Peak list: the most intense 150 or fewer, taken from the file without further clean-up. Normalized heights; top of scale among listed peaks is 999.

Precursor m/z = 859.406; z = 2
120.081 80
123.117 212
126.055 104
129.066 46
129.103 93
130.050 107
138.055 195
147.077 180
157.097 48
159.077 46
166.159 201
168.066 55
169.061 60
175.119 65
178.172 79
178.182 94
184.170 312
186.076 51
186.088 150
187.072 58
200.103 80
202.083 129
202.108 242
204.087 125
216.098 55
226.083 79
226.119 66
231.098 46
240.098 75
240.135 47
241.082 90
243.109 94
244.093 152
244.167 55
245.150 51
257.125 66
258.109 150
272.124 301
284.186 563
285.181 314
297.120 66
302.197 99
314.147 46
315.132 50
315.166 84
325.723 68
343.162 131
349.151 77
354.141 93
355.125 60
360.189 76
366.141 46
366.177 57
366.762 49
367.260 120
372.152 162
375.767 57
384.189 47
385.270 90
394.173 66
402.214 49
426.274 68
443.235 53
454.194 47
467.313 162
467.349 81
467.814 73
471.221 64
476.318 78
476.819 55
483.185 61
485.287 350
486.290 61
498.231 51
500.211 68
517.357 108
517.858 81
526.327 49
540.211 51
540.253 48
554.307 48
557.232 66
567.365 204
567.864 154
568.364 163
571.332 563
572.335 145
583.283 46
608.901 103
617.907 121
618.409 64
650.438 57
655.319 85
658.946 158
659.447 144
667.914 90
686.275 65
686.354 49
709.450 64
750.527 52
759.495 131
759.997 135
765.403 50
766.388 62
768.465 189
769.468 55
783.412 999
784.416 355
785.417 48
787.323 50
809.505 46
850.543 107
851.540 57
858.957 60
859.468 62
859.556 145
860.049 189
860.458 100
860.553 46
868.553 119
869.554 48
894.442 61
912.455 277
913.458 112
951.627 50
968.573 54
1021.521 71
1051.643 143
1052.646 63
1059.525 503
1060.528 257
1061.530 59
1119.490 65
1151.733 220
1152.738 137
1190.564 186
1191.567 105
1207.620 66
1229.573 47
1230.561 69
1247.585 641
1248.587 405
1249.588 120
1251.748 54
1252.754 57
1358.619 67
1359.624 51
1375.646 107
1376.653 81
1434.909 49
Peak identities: 244.17 = y2 +PK; 571.33 = y6; 686.35 = y7 +D; 783.41 = y8 +P; 912.46 = y9 +E; 1059.53 = y10 +F; 1190.56 = y11 +M; 1247.59 = y12 +G; 1375.65 = y13 +Q; 157.10 = b2 +VG; 272.12 = b3 +D; 343.16 = b4 +A; 471.22 = b5 +Q; 554.31 = y6-NH3; 765.40 = y8-H2O; 766.39 = y8-NH3; 894.44 = y9-H2O; 1229.57 = y12-H2O; 1230.56 = y12-NH3; 1358.62 = y13-NH3; 454.19 = b5-NH3; 129.10 = a2; 315.17 = a4; 244.09 = internal GDA; 257.13 = internal AQG; 315.13 = internal DAQ; 372.15 = internal GDAQ; 540.25 = internal PDGGGR; 120.08 = Imm-F; 572.34 = y6 M+1; 784.42 = y8 M+1; 785.42 = y8 M+2; 913.46 = y9 M+1; 1060.53 = y10 M+1; 1061.53 = y10 M+2; 1191.57 = y11 M+1; 1248.59 = y12 M+1; 1249.59 = y12 M+2; 1359.62 = y13-NH3 M+1; 1376.65 = y13 M+1
Best candidate: VGDAQGMFEPDGGGRPK (0.99)
Chemical formula: C72H112N22O25S; Calculated mass: 1716.7890 Da; Matched intensity: 38%; Bonds covered: 11 of 16; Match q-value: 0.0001; Order not shown by the fragments: V1-G2, G12-R15, P16-K17

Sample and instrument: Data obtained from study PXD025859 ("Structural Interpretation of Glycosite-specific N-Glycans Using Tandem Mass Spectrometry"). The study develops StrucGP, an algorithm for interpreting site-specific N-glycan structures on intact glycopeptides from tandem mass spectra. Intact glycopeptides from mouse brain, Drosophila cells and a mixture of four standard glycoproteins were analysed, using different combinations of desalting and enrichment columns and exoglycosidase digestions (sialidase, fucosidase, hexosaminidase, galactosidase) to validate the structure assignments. The protease here was trypsin. Note that the data were acquired on Orbitrap Fusion Lumos with HCD fragmentation.